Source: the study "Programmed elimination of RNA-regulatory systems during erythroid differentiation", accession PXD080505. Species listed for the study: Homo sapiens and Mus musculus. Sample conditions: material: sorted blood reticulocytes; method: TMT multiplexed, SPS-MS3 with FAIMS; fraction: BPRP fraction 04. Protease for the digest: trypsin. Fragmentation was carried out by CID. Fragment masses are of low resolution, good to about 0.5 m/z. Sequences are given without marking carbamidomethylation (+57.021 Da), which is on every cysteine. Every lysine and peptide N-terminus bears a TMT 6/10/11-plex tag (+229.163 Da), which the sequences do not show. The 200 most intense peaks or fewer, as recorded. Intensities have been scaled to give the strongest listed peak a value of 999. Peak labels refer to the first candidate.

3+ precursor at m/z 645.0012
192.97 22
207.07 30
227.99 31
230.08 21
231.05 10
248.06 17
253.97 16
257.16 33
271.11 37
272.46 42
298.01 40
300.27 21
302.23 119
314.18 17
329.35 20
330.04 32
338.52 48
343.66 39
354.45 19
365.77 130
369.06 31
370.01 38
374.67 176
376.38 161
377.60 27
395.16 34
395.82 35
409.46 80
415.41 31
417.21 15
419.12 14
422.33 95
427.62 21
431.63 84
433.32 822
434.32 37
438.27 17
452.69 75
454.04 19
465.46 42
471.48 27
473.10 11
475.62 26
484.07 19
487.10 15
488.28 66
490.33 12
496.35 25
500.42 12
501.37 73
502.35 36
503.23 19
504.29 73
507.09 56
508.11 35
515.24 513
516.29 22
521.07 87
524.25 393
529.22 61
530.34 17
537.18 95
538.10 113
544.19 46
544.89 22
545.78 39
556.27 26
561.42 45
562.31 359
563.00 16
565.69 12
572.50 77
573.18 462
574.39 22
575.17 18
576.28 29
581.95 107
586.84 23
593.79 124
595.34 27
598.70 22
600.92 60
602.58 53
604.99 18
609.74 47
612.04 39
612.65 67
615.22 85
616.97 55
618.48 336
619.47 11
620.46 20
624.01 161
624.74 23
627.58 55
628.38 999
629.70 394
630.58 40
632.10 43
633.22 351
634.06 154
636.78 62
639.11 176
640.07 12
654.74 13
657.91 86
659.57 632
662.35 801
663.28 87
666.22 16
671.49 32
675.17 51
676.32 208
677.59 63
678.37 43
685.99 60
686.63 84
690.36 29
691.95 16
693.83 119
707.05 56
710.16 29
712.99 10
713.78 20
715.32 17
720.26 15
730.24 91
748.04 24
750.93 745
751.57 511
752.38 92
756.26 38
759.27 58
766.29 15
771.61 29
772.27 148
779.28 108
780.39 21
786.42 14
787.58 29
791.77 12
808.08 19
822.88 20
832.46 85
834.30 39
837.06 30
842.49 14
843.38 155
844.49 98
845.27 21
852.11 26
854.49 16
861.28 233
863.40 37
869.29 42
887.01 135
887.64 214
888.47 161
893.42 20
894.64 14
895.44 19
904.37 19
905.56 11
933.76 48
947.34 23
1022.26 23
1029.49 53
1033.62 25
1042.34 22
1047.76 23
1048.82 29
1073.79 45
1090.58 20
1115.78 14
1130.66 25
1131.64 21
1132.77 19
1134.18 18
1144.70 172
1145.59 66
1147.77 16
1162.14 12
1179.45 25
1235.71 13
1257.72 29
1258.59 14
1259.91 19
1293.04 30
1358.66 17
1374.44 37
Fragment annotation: 365.77 (b5++), 376.38 (y1), 422.33 (b6++), 433.32 (y2), 434.32 (y2 iso1), 515.24 (b7++), 545.78 (y7++), 562.31 (y3), 573.18 (b8++), 593.79 (y8-NH3++ or y8-H2O++), 629.70 (b9++), 639.11 (precursor-H2O+++), 676.32 (y4 or y9++), 686.63 (b10++), 730.24 (b5), 750.93 (b11++), 779.28 (b12++), 843.38 (b6), 844.49 (b6 iso1), 1029.49 (b7), 1090.58 (y7)
Assignment: D(-18.01)GQAM(+15.99)LWDLNEGK
Probability: 80%
Runners-up: anything else (20%)